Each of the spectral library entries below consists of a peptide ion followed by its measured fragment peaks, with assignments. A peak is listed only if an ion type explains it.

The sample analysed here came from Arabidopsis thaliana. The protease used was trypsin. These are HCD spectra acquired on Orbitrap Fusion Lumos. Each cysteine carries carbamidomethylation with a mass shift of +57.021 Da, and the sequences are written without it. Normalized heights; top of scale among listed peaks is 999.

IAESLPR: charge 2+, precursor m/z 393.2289
86.096	999 Imm-L/I
102.055	63 Imm-E
157.134	196 a2
158.093	88 y1-17
175.119	485 y1
185.129	105 b2
255.146	92 y2-17
272.172	68 y2
472.288	135 y4
601.331	243 y5
672.368	298 y6
Est. probability: 99%

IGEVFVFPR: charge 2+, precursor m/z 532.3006
102.055	124 Imm-E
120.081	221 Imm-F
143.118	91 a2
171.113	421 b2
175.119	143 y1
187.071	96 int GE
201.124	149 int EV-28
229.119	83 int EV
245.129	96 int FP
255.146	128 y2-17
272.170	179 y2
286.140	214 int GEV
300.156	527 b3
333.193	258 y5^2
371.230	105 a4
399.224	105 b4
419.241	325 y3
518.309	432 y4
665.379	999 y5
764.447	438 y6
893.490	181 y7
950.511	697 y8
Est. probability: 99%